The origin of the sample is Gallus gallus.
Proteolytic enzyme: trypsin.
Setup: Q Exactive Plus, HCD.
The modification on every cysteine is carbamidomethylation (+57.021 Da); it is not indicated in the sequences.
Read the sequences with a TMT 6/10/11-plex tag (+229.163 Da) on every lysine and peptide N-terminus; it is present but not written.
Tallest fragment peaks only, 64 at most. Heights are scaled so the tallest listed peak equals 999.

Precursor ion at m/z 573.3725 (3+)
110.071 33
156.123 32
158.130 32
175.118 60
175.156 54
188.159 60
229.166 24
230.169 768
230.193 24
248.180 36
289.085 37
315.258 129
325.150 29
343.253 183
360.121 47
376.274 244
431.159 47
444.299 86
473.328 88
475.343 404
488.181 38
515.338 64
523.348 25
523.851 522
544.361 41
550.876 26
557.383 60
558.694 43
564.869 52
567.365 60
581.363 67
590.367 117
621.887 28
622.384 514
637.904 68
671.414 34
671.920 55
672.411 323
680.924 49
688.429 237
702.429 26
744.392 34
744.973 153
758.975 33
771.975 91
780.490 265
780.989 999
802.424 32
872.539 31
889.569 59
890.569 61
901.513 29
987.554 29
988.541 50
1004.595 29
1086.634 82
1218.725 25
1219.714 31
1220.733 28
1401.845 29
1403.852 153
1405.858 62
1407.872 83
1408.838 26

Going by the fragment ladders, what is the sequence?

The 3+ precursor ion, m/z 573.3725, has neutral mass 1717.096 Da.

Reading the y ions from the C-terminus, with water plus a proton (19.018) as the start:
y1 376.274: +357.256 = K(+229.16)
y2 475.343: +99.069 = V
y3 590.367: +115.024 = D
Intact peptide (MH+) less the final y ion: 1127.74 = a gap, left open

The b ions, taken from the N-terminus, build up from a proton (1.007):
b1 343.253: +342.246 = L/I with the terminal +229.16
b2 444.299: +101.046 = T
b3 557.383: +113.084 = L/I
b4 672.411: +115.028 = D

Between the cleavages of b 672.411 and y 590.367, by the precursor mass: 456.33 = a gap that could be K(+229.16) + V

Result: LTLD<456.33>DVK, incomplete where a mass is shown. L is written for L/I.

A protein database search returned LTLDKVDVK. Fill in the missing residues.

K(tmt)V weighs 456.326, for the gap of 456.33.
The peptide's calculated mass is 1717.096 Da.

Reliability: confident
Annotated peaks: 376.27 [y1], 475.34 [y2], 590.37 [y3], 523.85 [y5^2+], 581.36 [y6^2+], 637.90 [y7^2+], 688.43 [y8^2+], 343.25 [b1], 444.30 [b2], 557.38 [b3], 672.41 [b4], 515.34 [b5^2+], 564.87 [b6^2+], 622.38 [b7^2+], 671.92 [b8^2+], 315.26 [a1], 567.37 [p-H2O^3+], 230.17 [cleaved tag]